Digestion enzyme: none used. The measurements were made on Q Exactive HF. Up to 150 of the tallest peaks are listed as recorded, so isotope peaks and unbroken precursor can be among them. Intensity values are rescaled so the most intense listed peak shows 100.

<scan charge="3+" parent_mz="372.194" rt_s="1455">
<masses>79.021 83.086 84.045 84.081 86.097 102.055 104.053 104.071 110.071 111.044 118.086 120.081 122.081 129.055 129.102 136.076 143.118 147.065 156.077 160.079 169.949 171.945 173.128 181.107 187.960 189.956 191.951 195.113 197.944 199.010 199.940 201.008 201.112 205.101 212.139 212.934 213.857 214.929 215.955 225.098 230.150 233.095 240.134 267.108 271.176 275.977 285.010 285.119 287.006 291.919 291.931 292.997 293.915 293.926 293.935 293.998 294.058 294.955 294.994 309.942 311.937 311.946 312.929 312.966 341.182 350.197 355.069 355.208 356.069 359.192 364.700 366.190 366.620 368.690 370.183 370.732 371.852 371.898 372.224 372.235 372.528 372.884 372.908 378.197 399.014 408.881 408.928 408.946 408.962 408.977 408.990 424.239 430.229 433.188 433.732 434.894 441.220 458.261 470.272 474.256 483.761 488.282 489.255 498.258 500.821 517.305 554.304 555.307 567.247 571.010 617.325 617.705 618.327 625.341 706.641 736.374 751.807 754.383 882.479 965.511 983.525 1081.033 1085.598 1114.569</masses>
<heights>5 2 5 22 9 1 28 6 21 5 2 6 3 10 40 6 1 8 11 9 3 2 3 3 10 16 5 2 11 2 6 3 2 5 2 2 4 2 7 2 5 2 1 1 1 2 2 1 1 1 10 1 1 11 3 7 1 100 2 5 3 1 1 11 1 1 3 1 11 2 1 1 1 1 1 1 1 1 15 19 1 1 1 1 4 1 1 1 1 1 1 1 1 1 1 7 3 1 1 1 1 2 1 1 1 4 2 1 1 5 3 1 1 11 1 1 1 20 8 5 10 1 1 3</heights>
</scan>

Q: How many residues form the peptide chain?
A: 9 residues long.

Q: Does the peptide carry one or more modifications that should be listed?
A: Nope.

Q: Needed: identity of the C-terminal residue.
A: Histidine, symbol H.

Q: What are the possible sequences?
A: MTKEAIREH - 0.99

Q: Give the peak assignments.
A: 84.045 -> imm. E-H2O, 84.081 -> imm. K-NH3, 86.097 -> imm. L/I, 102.055 -> imm. E, 104.053 -> imm. M, 110.071 -> imm. H, 156.077 -> y1, 205.101 -> a2, 233.095 -> b2, 267.108 -> y2-H2O, 285.119 -> y2, 341.182 -> int. TKE-H2O, 359.192 -> int. TKE, 366.190 -> p-H2O^3, 368.690 -> y6-H2O^2, 430.229 -> int. TKEA, 441.220 -> y3, 470.272 -> int. EAIR, 554.304 -> y4, 555.307 -> y4+i, 625.341 -> y5, 736.374 -> y6-H2O, 754.383 -> y6, 882.479 -> y7, 965.511 -> y8-H2O, 983.525 -> y8, 1114.569 -> p

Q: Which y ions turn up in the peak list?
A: y1, y2, y3, y4, y5, y6, y7 and y8.

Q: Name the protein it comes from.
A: Transcription elongation factor A protein 2 (TCEA2, Q15560, Homo sapiens), residues 238 to 246.

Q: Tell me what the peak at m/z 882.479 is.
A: For m/z 882.479, the assignment is y7: the last 7 residues (KEAIREH), charge 1+.

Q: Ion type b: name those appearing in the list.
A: b2.